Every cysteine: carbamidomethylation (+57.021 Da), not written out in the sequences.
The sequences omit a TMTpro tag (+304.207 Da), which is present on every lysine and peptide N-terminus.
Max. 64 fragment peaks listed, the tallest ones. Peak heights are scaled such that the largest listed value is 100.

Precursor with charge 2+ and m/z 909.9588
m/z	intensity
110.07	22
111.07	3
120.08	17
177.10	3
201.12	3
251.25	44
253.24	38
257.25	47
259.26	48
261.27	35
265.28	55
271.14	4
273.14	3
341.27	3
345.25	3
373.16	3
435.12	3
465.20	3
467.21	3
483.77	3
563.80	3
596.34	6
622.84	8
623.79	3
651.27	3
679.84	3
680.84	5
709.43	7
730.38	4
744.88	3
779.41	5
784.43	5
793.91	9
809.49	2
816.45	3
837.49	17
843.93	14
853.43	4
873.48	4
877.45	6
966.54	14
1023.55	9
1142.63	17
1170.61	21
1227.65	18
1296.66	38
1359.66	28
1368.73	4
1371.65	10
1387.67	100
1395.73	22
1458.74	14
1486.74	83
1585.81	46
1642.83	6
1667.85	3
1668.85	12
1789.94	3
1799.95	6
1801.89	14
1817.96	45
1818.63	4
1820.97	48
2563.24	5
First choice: PGHLQEGFGCVVTN
Assignment confidence: 0.99
PTMs: only the fixed ones
Molecular formula: C73[13C]7H124N20[15N]2O24S
Error: -1.4 ppm
Organism: Cricetulus griseus
Measured neutral mass: 1817.903 Da
Termini: one end was not made by the enzyme
Order not fixed by the main ion series: P1-H3, E6-G7
What each peak is: 1387.67 -> b10 | 1486.74 -> b11 | 1585.81 -> b12 | 110.07 -> immonium H | 1170.61 -> b8 | 1227.65 -> b9 | 837.49 -> b5 | 1142.63 -> a8 | 120.08 -> immonium F | 1458.74 -> a11 | 843.93 -> b13++ | 1668.85 -> b13-H2O | 1023.55 -> b7 | 709.43 -> b4 | 596.34 -> b3 | 809.49 -> a5

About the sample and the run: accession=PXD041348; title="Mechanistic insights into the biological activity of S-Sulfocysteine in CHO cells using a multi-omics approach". Sampled organism(s): Cricetulus griseus. Recorded for this sample: run type: fraction series; strain: CHO-K1 GS; material: cells; extract: tryptic peptides, high pH reversed-phase fraction; fraction: fraction 3. The protease here was trypsin. Acquisition was done on timsTOF Pro.